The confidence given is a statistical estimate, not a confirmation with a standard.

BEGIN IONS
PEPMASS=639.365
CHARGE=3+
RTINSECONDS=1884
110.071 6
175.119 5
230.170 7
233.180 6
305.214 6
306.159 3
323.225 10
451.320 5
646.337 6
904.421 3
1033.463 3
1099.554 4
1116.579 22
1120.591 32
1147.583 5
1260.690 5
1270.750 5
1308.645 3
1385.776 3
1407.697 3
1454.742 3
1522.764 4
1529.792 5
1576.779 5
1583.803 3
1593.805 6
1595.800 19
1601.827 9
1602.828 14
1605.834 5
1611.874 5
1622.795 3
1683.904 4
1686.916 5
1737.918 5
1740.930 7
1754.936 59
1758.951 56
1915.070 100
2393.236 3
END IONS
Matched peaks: 451.320 [y1], 1270.750 [y5], 1385.776 [y6], 646.337 [b3], 904.421 [b5], 1033.463 [b6], 305.214 [whole tag]
Ranking:
* (+304.21)-PEDEEEK(+304.21)K(+304.21) (0.90)
Modified residues: a TMTpro tag on the N-terminus, a TMTpro tag on K7 and a TMTpro tag on K8
Theoretical neutral mass: 1915.0720 Da
Cleavages seen: 5 of 7
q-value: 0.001
Precursor neutral mass: 1915.073 Da

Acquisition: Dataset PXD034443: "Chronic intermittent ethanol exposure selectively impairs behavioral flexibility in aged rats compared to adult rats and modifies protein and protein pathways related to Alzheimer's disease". Sample: Rattus norvegicus. Sample details: material: hippocampus; time: aged (70 weeks old at start); tmt mix: ethanol gavage and water gavage rats; fraction: 14. The protease used was trypsin. The measurements were made on Q Exactive HF.